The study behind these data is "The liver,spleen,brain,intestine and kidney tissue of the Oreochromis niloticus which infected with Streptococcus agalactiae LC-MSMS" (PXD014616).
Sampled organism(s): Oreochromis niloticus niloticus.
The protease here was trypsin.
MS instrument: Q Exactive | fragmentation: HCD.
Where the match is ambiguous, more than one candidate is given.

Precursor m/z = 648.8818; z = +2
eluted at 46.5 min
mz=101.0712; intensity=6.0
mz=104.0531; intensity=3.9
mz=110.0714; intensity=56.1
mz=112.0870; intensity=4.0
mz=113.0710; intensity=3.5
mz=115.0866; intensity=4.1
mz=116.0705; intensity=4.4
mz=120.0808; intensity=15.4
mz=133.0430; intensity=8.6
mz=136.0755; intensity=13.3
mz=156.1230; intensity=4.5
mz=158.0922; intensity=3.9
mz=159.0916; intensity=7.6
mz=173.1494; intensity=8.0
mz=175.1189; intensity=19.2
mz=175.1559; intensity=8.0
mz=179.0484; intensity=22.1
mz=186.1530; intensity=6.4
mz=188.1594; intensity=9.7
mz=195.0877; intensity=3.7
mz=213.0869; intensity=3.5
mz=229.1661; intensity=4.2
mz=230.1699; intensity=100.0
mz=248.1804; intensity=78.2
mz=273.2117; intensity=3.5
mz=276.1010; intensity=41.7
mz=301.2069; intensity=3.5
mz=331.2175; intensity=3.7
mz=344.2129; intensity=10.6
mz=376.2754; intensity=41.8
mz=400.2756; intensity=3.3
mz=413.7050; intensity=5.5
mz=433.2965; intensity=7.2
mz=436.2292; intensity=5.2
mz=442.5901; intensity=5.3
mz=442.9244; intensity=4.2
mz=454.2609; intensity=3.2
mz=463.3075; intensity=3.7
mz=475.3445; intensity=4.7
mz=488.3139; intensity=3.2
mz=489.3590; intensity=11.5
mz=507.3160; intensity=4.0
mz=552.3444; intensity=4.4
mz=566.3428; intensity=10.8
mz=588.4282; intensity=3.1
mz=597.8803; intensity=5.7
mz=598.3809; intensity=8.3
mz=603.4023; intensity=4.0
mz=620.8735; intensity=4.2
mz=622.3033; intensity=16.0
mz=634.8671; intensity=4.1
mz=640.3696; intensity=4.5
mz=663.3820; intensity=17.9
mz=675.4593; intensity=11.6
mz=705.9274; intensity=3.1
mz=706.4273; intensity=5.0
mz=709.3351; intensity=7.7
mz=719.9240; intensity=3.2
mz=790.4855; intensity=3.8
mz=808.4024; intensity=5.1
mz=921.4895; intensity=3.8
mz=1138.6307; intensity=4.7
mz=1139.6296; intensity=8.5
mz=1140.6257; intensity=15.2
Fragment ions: y1 +K[TMT6plex] = 376.2754; y2 +L = 489.3590; y3 +V = 588.4282; y4 +S = 675.4593; y5 +D = 790.4855; b1 +[TMT6plex]-N = 344.2129; b3 +YD = 622.3033; b4 +S = 709.3351; b5 +V = 808.4024; b6 +L = 921.4895; parent-NH3 2+ = 640.3696; immonium Y = 136.0755; whole tag = 230.1699
Candidates, best first: {"[TMT6plex]-NYDSVLK[TMT6plex]": "very strong"}
PTMs: a TMT 6/10/11-plex tag on the N-terminus and a TMT 6/10/11-plex tag on K7
Elemental formula: C53[13C]8H99N11[15N]2O17
Theoretical neutral mass: 1295.7491 Da
Intensity explained: 32%
Cleavages seen: 6 of 6
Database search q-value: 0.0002
Species: Oreochromis niloticus
Measured neutral mass: 1295.749 Da